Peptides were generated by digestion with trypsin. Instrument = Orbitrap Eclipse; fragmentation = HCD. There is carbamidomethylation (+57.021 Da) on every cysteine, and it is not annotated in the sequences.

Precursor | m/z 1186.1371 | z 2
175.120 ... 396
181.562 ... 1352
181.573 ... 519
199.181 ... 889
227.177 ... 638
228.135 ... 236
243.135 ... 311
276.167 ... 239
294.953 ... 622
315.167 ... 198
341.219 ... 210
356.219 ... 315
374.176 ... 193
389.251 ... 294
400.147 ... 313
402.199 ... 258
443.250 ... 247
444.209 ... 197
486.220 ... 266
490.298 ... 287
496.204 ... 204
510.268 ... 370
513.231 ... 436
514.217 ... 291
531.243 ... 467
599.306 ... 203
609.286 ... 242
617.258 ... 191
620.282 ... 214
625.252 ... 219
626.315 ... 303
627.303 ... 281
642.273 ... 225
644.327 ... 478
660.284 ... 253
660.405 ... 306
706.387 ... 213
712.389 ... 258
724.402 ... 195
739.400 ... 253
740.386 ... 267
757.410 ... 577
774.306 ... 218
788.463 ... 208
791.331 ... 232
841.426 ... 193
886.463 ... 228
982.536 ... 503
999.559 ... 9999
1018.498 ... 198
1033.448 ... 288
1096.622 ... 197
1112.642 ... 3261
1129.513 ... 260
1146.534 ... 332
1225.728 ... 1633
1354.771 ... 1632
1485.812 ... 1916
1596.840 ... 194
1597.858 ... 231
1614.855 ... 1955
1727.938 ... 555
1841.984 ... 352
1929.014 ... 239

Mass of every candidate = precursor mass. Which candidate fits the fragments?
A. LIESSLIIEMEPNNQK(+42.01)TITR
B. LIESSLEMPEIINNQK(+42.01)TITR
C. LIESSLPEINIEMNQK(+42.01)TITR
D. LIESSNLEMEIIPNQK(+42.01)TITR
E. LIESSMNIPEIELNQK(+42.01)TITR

It is D, LIESSNLEMEIIPNQK(+42.01)TITR. b and y ions matched: 11 for A, 11 for B, 12 for C, 21 for D and 11 for E.

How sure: almost certain
Assigned peaks: 999.559 (y8), 1112.642 (y9), 1614.855 (y13), 1485.812 (y12), 1225.728 (y10), 1354.771 (y11), 199.181 (a2), 227.177 (b2), 757.410 (b7), 1727.938 (y14), 982.536 (y8-NH3), 644.327 (b6), 175.120 (y1), 510.268 (int PNQK(+42.01)), 1841.984 (y15), 1146.534 (b10), 356.219 (b3), 243.135 (int IE), 660.405 (y5), 626.315 (b6-H2O), 389.251 (y3), 490.298 (y4), 627.303 (b6-NH3), 740.386 (b7-NH3), 1129.513 (b10-NH3), 402.199 (int SSNL), 739.400 (b7-H2O), 443.250 (b4), 1929.014 (y16), 276.167 (y2), 228.135 (int NL), 788.463 (y6), 315.167 (int SNL), 444.209 (int SNLE), 724.402 (int PNQK(+42.01)TI), 1596.840 (y13-H2O), 374.176 (int LEM)